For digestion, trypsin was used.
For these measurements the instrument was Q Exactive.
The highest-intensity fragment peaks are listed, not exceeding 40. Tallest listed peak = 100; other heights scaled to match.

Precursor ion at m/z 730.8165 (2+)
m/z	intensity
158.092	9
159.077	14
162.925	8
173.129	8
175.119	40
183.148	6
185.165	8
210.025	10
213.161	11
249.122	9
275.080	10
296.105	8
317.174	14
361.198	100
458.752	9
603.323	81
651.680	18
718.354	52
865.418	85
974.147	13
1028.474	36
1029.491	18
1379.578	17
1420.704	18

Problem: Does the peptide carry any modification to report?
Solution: Yes, it bears carbamidomethylation on C4.

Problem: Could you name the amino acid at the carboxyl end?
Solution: Arginine (R).

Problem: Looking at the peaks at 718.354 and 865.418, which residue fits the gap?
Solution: Measured gap 147.064 versus residue mass 147.068: a match to phenylalanine (F).

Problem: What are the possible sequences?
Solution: {"SANC[Carbamidomethyl]YFDIEWR": "99%"}

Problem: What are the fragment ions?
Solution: {"y1": 175.12, "y2": 361.20, "y4": 603.32, "y5": 718.35, "y6": 865.42, "y7": 1028.47, "b2": 159.08, "y1-NH3": 158.09, "internal-NC[Carbamidomethyl]": 275.08}